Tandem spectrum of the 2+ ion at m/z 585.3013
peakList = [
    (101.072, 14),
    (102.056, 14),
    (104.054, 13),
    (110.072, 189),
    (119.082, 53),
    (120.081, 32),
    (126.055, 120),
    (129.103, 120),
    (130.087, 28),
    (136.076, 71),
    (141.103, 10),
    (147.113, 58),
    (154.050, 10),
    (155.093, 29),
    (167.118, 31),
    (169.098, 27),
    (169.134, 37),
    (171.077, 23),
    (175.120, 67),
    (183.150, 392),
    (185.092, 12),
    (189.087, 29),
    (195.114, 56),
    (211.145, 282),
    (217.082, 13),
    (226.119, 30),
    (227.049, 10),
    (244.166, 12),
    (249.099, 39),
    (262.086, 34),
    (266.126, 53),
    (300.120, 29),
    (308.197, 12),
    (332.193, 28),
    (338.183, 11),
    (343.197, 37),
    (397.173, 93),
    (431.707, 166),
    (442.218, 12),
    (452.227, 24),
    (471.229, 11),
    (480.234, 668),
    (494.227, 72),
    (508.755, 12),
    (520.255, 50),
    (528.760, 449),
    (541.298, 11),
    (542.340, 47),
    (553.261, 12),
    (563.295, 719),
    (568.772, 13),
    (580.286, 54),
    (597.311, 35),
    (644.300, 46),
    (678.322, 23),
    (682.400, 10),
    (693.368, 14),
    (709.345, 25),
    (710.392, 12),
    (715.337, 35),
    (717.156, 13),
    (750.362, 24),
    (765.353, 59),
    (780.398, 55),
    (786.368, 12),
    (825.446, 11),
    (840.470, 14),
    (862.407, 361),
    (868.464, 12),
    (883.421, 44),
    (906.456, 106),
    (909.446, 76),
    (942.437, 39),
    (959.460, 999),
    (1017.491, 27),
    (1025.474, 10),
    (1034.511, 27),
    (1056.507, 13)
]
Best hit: LPPPSDPQYR
P(correct): 85%
Monoisotopic mass: 1168.5877 Da | Matched intensity: 72% | Backbone bonds with an ion: 8 of 9 | Measured neutral mass: 1168.588 Da
Assigned peaks: 101.072 [immonium Q], 136.076 [immonium Y], 167.118 [internal PP-CO], 175.120 [y1+], 183.150 [a2+], 185.092 [internal PS], 195.114 [internal PP], 211.145 [b2+], 226.119 [internal PQ], 300.120 [internal PSD], 308.197 [b3+], 338.183 [y2+], 397.173 [internal PPSD], 431.707 [y7++], 471.229 [y8-H2O++], 480.234 [y8++], 494.227 [internal PPPSD], 528.760 [y9++], 563.295 [y4+], 678.322 [y5+], 765.353 [y6+], 862.407 [y7+], 942.437 [y8-NH3+], 959.460 [y8+], 1056.507 [y9+]

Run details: In terms of species, the sample is from Homo sapiens. Sample details: material: bladder tissue; method: LC-MS/MS, Q Exactive HF. Fragmented by HCD.